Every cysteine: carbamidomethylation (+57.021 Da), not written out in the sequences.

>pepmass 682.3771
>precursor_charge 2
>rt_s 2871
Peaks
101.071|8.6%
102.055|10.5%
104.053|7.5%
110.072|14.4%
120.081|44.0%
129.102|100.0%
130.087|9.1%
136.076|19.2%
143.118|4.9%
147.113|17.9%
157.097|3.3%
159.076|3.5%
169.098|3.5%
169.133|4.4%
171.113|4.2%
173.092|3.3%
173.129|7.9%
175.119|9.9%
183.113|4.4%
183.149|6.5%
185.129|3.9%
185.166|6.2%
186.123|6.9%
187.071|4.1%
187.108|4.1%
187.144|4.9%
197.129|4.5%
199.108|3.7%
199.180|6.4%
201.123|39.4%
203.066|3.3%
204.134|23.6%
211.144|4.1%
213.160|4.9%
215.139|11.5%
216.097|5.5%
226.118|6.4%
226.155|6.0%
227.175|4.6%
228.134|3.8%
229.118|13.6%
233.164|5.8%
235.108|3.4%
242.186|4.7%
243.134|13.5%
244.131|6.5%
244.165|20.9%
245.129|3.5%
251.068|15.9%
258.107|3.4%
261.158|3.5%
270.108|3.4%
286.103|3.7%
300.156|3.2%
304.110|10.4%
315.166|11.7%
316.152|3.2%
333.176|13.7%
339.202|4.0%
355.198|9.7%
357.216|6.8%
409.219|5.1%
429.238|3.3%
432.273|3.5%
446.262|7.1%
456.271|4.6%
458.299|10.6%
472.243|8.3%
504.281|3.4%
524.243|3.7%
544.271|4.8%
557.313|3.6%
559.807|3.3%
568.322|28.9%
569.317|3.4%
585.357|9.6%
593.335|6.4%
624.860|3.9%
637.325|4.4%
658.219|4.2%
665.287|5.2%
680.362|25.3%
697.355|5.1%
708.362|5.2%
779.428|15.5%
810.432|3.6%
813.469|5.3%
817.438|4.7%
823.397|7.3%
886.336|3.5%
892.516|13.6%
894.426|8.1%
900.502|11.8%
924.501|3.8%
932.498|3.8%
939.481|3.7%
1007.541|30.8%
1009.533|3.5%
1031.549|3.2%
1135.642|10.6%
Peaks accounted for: y1 +K 147.113, y2 +G 204.134, y3 +E 333.176, y4 +I 446.262, y5 +F 593.335, y6 +S 680.362, y7 +V 779.428, y8 +L 892.516, y9 +D 1007.541, y9^2+ 504.281, y10 +K 1135.642, y10^2+ 568.322, y11^2+ +I 624.860, b2 +DI 229.118, b3 +K 357.216, b4 +D 472.243, y1-H2O 129.102, y1-NH3 130.087, y2-H2O 186.123, y2-NH3 187.108, y3-H2O 315.166, y3-NH3 316.152, y4-NH3 429.238, y10-NH3^2+ 559.807, b3-H2O 339.202, a2 201.123, int. IEG 300.156, imm E 102.055, imm F 120.081
Putative peptide: DIKDLVSFIEGK
Confidence in the match: secure
Competing matches: nothing close
Mods: none
Matched intensity: 52%
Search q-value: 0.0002
Measured neutral mass: 1362.740 Da
Residues whose order the peaks leave open: none

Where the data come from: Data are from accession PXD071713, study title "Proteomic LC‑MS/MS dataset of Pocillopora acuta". Source organism: Pocillopora acuta. Conditions of this sample: material: whole larvae (pool of 10); time: planula larva. Proteolysis was carried out with trypsin. Instrument and fragmentation method: Q Exactive HF, HCD.